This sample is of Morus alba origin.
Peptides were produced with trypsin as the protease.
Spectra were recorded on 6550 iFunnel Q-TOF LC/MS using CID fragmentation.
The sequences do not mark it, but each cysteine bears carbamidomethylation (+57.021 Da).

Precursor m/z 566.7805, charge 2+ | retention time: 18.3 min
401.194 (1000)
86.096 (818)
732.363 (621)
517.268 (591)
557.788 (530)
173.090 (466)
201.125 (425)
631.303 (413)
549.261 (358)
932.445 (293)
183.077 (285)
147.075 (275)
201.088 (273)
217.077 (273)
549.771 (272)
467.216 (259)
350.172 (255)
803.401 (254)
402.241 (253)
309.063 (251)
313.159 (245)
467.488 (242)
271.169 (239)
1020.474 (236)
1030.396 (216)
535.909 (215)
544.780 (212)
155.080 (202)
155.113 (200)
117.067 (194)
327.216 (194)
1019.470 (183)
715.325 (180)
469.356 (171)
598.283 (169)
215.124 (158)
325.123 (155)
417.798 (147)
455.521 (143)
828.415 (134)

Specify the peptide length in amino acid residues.
11 residues long.

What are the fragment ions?
86.10 [immonium L/I], 201.13 [b2], 327.22 [y3-H2O], 402.24 [y4], 517.27 [y5], 557.79 [prec-H2O²⁺], 598.28 [b6-H2O], 715.33 [y7-NH3], 732.36 [y7], 803.40 [y8], 932.45 [y9], 1019.47 [y10]

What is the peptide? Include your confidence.
ISEATNN(deam)GGLR
Probability: 0.98

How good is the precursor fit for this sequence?
The error is -4.9 ppm relative to the theoretical m/z of 566.7833.

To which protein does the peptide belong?
argininosuccinate synthase (L484_002180, W9S1K2, Morus notabilis), residues 514 to 524.

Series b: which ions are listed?
b2.